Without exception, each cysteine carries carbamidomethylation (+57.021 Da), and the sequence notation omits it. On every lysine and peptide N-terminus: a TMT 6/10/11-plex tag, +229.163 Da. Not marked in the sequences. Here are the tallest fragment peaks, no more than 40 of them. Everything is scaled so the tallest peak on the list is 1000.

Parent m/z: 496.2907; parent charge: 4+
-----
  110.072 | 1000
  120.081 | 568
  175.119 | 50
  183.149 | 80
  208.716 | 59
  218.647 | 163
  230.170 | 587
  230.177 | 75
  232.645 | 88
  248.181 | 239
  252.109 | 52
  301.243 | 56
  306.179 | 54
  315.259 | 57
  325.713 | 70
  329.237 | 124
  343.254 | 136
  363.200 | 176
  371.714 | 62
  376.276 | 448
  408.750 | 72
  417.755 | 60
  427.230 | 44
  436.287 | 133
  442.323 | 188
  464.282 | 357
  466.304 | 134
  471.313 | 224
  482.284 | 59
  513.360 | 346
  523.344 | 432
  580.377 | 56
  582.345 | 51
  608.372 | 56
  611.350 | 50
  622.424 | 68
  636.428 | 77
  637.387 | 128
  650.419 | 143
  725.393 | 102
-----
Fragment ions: 110.072: imm. H, 120.081: imm. F, 230.170: tag ion, 252.109: int(HN), 301.243: a(1), 325.713: b(4)++, 329.237: b(1), 376.276: y(1), 408.750: b(6)-H2O++, 417.755: b(6)++, 442.323: b(2), 482.284: b(7)-H2O++, 513.360: b(3), 523.344: y(2), 622.424: a(4), 637.387: y(3), 650.419: b(4)
Leading candidate: VIAHPSFHNINFK
Estimated confidence: confident, 99%
PTMs: only the fixed ones
Formula: C88[13C]8H146N22[15N]2O21
Calculated mass: 1981.1303 Da
Error: +1.7 ppm
Cleavages seen: 8 of 12
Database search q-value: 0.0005
Taxon: Homo sapiens
Observed mass: 1981.134 Da

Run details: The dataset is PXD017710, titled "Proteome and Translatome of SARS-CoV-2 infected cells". Organism(s): Homo sapiens. Peptides were produced with trypsin as the protease. Mass spectrometer Q Exactive HF, fragmentation HCD.